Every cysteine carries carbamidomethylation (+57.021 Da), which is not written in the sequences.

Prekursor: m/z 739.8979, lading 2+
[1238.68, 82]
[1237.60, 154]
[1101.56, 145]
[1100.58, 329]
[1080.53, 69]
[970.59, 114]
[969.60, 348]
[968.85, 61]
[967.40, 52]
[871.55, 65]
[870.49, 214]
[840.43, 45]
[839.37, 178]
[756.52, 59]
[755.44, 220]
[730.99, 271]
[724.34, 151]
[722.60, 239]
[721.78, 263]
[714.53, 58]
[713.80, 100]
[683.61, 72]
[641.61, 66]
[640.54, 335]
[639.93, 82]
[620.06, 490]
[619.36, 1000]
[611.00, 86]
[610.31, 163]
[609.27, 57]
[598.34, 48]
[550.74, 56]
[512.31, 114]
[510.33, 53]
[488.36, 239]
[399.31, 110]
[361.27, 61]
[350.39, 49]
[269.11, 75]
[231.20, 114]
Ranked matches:
  LKHMVDDKIHSR (confidence 99%)
Monoisotopic mass: 1477.7824 Da; Precursor error: -0.8 ppm; Explained intensity: 71%; Bond coverage: 9 of 11; Residues whose order the peaks leave open: H10-R12
Peaks accounted for: 361.27 b3-H2O+, 399.31 y3+, 510.33 b4+, 512.31 y4+, 550.74 y9++, 609.27 b5+, 610.31 y10-H2O++, 619.36 y10++, 640.54 y5+, 641.61 y5+ iso1, 683.61 y11++, 724.34 b6+, 730.99 precursor-H2O++, 755.44 y6+, 756.52 y6+ iso1, 839.37 b7+, 840.43 b7+ iso1, 870.49 y7+, 871.55 y7+ iso1, 967.40 b8+, 969.60 y8+, 970.59 y8+ iso1, 1080.53 b9+, 1100.58 y9+, 1101.56 y9+ iso1, 1237.60 y10+, 1238.68 y10+ iso1

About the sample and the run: The origin of the sample is Oryza sativa. The sample: material: undifferentiated cultured cells; extract: tryptic digest. Digestion was done with trypsin. Acquisition instrument: LTQ Orbitrap. Fragments were measured at unit resolution, so match them within 0.5 m/z.